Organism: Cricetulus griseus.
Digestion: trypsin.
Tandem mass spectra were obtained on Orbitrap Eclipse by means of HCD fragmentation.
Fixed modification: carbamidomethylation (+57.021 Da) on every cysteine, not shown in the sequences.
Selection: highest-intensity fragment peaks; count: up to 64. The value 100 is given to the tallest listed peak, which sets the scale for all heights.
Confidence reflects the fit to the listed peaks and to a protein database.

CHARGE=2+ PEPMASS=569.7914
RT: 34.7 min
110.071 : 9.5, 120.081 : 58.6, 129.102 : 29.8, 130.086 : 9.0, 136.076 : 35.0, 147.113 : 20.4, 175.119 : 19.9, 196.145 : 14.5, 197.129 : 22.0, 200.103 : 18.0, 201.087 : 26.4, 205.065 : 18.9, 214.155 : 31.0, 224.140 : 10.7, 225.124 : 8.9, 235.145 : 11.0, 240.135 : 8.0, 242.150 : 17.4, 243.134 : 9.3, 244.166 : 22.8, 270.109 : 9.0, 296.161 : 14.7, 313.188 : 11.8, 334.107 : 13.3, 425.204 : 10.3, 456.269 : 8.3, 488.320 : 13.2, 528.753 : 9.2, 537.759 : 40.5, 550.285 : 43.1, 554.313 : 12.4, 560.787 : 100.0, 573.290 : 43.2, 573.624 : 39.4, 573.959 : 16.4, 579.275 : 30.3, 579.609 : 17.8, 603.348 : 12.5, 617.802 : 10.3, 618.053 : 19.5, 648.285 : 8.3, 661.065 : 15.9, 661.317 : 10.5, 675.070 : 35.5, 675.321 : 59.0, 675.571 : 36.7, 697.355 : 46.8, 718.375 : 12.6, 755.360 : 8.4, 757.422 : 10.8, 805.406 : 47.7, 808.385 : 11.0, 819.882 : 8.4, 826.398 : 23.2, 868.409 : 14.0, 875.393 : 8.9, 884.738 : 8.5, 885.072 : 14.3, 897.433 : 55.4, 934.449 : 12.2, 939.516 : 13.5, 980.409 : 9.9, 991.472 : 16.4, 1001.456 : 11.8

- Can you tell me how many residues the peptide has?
  It contains 11 residues.

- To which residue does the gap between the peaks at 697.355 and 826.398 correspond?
  The gap comes to 129.043. The residue that fits is glutamate (E), residue mass 129.043.

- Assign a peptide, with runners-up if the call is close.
  - QLAEFGSTSAK (confident)

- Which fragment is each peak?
  120.081 = immonium F; 129.102 = y1-H2O; 130.086 = y1-NH3; 147.113 = y1; 214.155 = a2; 224.140 = b2-H2O; 225.124 = b2-NH3; 242.150 = b2; 296.161 = b3-NH3; 313.188 = b3; 425.204 = b4-NH3; 550.285 = y6; 560.787 = parent-H2O++; 697.355 = y7; 808.385 = y8-H2O; 826.398 = y8; 897.433 = y9

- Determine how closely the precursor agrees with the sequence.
  The calculated m/z comes out at 569.7906, for an error of +1.4 ppm.

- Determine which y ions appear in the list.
  y1, y6, y7, y8 and y9.